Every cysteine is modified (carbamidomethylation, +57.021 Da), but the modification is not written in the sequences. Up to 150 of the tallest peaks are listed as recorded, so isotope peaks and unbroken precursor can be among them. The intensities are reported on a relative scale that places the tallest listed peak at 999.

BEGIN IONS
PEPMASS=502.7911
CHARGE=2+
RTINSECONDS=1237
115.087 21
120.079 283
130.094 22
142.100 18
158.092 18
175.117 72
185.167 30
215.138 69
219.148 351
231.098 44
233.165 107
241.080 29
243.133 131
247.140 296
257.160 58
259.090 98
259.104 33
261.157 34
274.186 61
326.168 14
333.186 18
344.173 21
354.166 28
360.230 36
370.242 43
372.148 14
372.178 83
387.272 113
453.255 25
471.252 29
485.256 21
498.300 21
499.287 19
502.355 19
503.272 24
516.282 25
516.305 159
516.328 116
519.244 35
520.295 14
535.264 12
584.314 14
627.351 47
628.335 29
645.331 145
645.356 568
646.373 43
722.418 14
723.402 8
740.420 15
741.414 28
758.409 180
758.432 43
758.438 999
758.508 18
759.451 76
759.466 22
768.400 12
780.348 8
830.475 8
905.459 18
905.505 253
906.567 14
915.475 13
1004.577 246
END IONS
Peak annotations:
120.08 → imm. F
158.09 → y1-NH3
175.12 → y1
215.14 → int(IE-CO)
219.15 → a2
231.10 → int(EE-CO)
233.17 → int(FI-CO)
241.08 → int(EE-H2O)
243.13 → int(IE)
247.14 → b2
257.16 → y2-NH3
259.09 → int(EE)
261.16 → int(FI)
274.19 → y2
360.23 → b3
370.24 → y3-NH3
387.27 → y3
453.26 → y7++
471.25 → b4-H2O
485.26 → int(IEEI)
498.30 → y4-H2O
499.29 → y4-NH3
516.31 → y4
519.24 → int(FIEE)
627.35 → y5-H2O
628.34 → y5-NH3
645.36 → y5
740.42 → y6-H2O
741.41 → y6-NH3
758.44 → y6
830.48 → b7
905.51 → y7
1004.58 → precursor
What it could be:
#1 VFIEEIVR [secure, 99%]
Theoretical neutral mass: 1003.5702 Da; Backbone bonds with an ion: 7 of 7; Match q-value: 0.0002; Observed mass: 1003.568 Da

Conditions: The sample: organism: Mycobacterium bovis BCG; medium: Sauton medium; extract: SDS-PAGE gel band, in-gel trypsin digest. The digesting enzyme was trypsin. Instrument for these spectra: TripleTOF 5600.